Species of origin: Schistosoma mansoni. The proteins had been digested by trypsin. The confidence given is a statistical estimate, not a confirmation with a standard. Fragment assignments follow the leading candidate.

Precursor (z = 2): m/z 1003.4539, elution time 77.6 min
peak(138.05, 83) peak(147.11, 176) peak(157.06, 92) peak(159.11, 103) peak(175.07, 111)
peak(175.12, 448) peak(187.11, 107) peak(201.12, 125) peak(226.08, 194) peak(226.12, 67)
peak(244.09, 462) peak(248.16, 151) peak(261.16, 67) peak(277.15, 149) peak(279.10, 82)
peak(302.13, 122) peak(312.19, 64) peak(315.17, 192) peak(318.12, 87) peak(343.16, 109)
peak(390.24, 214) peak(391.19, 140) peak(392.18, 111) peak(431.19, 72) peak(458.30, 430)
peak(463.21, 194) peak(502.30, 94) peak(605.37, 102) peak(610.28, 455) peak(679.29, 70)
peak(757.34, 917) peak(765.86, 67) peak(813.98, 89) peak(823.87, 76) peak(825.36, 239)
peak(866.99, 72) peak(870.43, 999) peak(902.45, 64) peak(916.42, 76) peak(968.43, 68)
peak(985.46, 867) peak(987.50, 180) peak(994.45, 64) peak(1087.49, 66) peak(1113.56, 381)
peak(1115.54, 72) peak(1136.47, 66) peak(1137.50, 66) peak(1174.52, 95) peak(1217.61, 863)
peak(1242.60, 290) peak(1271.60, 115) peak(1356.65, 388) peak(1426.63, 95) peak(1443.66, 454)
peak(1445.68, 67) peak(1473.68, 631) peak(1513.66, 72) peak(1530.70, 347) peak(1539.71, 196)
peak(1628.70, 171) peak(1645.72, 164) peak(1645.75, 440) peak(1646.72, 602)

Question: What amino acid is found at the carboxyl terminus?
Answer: R, that is, arginine.

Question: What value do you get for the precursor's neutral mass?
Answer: 2004.893 Da, obtained as 2 × (m/z − 1.00728).

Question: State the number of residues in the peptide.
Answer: Length: 17 residues.

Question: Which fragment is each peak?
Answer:
| m/z | ion |
|---|---|
| 157.06 | b2-H2O |
| 159.11 | int(SV-CO) |
| 175.07 | b2 |
| 175.12 | y1 |
| 187.11 | int(SV) |
| 244.09 | b3-H2O |
| 302.13 | int(SVD) |
| 318.12 | y2-NH3 |
| 343.16 | b4-H2O |
| 463.21 | y3 |
| 610.28 | y4 |
| 757.34 | y5 |
| 765.86 | y12^2 |
| 870.43 | y6 |
| 916.42 | y15^2 |
| 968.43 | y7-NH3 |
| 985.46 | y7 |
| 994.45 | prec-H2O^2 |
| 1113.56 | y8 |
| 1136.47 | b11 |
| 1242.60 | y9 |
| 1356.65 | y10 |
| 1426.63 | y11-NH3 |
| 1443.66 | y11 |
| 1513.66 | y12-NH3 |
| 1530.70 | y12 |
| 1628.70 | y13-NH3 |
| 1645.72 | y13 |

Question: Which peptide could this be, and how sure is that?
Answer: {"SSSVDSSNEKDIFFQC(cam)R": 0.99}

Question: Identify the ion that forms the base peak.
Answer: Ion: y6. m/z: 870.43. Corresponds to the last 6 residues (IFFQCR), charge 1+.